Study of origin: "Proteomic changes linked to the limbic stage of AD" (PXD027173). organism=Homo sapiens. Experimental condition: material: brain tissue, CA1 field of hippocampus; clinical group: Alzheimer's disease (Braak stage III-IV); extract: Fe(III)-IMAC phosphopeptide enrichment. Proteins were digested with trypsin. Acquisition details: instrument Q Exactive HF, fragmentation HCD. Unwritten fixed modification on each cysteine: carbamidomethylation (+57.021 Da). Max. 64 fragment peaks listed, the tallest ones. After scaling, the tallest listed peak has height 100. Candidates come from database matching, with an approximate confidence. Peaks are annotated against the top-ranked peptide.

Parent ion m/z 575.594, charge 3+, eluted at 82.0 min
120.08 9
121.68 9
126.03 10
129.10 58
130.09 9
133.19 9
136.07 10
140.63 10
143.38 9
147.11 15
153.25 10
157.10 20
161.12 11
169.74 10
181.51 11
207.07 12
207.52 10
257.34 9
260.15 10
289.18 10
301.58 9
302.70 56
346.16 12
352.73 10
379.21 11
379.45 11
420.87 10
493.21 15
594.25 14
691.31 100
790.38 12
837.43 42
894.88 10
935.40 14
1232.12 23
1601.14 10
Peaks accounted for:
y1 +K	147.11
y4 +CEG	493.21
y5 +T	594.25
y6 +P	691.31
y6++	346.16
y7 +V	790.38
b3 +LHQ	379.21
b7	935.40
y1-H2O	129.10
y1-NH3	130.09
b7-H3PO4	837.43
immonium F	120.08
Candidates: {"LHQVT[Phospho]FEVPTCEGK": "probable"}
Elemental formula: C72H114N19O26PS; Bonds covered: 6 of 13; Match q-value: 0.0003; Order taken from the database: L1-Q3, V4-E7, C11-G13